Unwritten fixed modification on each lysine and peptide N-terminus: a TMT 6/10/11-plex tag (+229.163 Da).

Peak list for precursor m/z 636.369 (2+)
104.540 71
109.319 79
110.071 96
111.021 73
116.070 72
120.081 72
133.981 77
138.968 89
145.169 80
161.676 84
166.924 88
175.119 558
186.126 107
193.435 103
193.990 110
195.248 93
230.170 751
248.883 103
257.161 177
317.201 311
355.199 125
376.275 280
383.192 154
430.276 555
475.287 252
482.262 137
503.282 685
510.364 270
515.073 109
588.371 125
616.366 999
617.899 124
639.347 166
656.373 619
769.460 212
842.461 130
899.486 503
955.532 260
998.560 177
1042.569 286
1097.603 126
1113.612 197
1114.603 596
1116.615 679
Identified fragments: 175.12: y1; 430.28: y4; 656.37: y6; 769.46: y7; 955.53: y8; 317.20: b1; 503.28: b2; 616.37: b3; 842.46: b5; 899.49: b6; 998.56: b7; 1097.60: b8; 257.16: y2-NH3; 639.35: y6-NH3; 475.29: a2; 588.37: a3; 383.19: int PEGV; 482.26: int PEGVV; 230.17: cleaved tag
Best match: SWIPEGVVR
P(correct): 99%
Elemental formula: C56[13C]4H95N14[15N]O15; Monoisotopic mass: 1270.7237 Da; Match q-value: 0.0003; Taxon: Canis lupus; Measured neutral mass: 1270.723 Da; Residues the ladder does not order: P4-E5

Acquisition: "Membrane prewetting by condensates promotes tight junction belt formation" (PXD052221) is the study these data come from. In terms of species, the sample is from Canis lupus familiaris. Sample conditions: strain: MDCK-II. The enzyme used for digestion was trypsin. Instrument: Orbitrap Fusion Lumos.